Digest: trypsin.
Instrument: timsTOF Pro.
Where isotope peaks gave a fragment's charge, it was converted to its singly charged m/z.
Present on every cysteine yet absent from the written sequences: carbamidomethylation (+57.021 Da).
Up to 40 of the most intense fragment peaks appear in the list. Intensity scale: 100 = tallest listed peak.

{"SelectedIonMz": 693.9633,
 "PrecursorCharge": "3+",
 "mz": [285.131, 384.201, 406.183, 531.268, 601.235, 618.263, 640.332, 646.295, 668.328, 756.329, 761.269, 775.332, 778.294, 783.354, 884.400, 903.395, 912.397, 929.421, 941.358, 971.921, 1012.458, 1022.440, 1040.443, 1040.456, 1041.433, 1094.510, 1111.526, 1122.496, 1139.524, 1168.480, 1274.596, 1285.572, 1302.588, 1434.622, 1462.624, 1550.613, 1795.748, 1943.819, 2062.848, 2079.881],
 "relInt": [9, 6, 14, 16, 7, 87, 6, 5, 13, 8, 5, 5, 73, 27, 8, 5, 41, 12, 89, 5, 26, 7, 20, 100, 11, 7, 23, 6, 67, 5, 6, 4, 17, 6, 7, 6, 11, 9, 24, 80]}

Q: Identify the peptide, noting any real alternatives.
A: HFVFHDEQVYCPDCAR, very strong, 99%

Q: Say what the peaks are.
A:
b2: 285.13
b3: 384.20
y3: 406.18
b4: 531.27
y5-17: 601.24
y5: 618.26
a5: 640.33
b5: 668.33
y6-17: 761.27
y6: 778.29
b6: 783.35
a7: 884.40
b7: 912.40
y7: 941.36
y15^2: 971.92
a8: 1012.46
b8-18: 1022.44
precursor^2: 1040.44
b8: 1040.46
a9: 1111.53
b9-17: 1122.50
b9: 1139.52
y9: 1168.48
a10: 1274.60
b10-17: 1285.57
b10: 1302.59
a11: 1434.62
b11: 1462.62
y14: 1795.75
precursor: 2079.88

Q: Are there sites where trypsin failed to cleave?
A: Zero missed sites.

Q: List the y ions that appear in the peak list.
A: y3, y5, y6, y7, y9, y14 and y15.